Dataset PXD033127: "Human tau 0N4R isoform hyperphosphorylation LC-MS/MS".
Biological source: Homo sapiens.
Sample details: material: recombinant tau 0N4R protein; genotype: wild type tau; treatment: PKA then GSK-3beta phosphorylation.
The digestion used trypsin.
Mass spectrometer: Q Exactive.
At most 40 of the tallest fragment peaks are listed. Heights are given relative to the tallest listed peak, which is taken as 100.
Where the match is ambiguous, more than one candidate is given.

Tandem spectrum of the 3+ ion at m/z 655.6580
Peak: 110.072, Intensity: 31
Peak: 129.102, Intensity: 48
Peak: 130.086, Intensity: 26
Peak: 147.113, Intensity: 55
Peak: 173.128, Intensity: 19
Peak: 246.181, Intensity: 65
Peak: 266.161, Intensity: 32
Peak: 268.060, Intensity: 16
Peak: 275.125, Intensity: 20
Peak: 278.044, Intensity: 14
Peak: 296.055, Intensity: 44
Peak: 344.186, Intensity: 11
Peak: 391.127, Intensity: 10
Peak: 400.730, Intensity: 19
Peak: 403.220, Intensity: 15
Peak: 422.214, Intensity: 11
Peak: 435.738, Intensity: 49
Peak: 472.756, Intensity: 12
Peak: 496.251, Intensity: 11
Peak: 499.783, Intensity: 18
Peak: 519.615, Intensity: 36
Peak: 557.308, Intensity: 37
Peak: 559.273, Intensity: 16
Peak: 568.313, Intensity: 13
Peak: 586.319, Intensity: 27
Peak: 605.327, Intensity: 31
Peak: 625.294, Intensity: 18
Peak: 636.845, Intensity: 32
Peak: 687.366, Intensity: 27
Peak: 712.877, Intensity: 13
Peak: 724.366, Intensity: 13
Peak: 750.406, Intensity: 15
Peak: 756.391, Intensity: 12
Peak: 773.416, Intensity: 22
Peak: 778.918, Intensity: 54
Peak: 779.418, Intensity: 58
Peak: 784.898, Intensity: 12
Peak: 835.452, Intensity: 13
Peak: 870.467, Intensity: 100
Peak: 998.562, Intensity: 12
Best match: C(triox)GSLGNIHHKPGGGQVEVK, highly likely, 85%
Error: -0.6 ppm
Bonds covered: 13 of 18
Protein: Microtubule-associated protein tau (MAPT, P10636)
Position in protein: 639-657
Protein's organism: Homo sapiens
Observed mass: 1963.952 Da
Assignments: 870.467 [y9], 246.181 [y2], 779.418 [y15(2+)+i], 147.113 [y1], 778.918 [y15(2+)], 435.738 [y9(2+)], 129.102 [y1-H2O], 296.055 [b3], 557.308 [y16(3+)], 636.845 [y12(2+)], 266.161 [int HK], 110.072 [imm H], 605.327 [y18(3+)], 586.319 [y17(3+)], 130.086 [y1-NH3], 773.416 [y8], 275.125 [int HH], 499.783 [y10(2+)], 625.294 [b12(2+)], 268.060 [a3], 750.406 [y14(2+)], 403.220 [int HHK], 278.044 [b3-H2O], 568.313 [y11(2+)], 756.391 [y8-NH3], 998.562 [y10], 496.251 [int PGGGQV], 422.214 [int GNIH], 391.127 [b4-H2O]